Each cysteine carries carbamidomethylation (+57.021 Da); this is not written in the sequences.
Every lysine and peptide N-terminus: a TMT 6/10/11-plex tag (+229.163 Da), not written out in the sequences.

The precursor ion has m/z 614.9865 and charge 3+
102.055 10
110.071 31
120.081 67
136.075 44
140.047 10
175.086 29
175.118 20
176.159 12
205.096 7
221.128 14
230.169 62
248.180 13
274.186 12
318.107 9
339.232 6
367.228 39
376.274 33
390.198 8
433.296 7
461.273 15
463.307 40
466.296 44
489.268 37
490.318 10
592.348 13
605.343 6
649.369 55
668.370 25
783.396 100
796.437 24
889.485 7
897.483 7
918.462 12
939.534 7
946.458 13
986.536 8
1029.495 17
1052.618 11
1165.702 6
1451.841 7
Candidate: HVW(+15.99)DYTFGESK
Probability: 90%
PTMs: oxidation on W3; Calculated mass: 1841.9354 Da; Precursor mass error: +1.2 ppm
Fragment matches: {"102.055": "Imm-E", "110.071": "Imm-H", "120.081": "Imm-F", "136.075": "Imm-Y", "205.096": "int FG", "230.169": "intact tag", "318.107": "int W(+15.99)D", "339.232": "a1", "367.228": "b1", "376.274": "y1", "463.307": "y2", "466.296": "b2", "592.348": "y3", "649.369": "y4", "668.370": "b3", "783.396": "b4", "796.437": "y5", "897.483": "y6", "918.462": "a5", "946.458": "b5", "1029.495": "b6-H2O"}

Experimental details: The sample was taken from Nematostella vectensis. Conditions of this sample: material: decellularized mesoglea (extracellular matrix). The digestion used trypsin. Recorded on Q Exactive.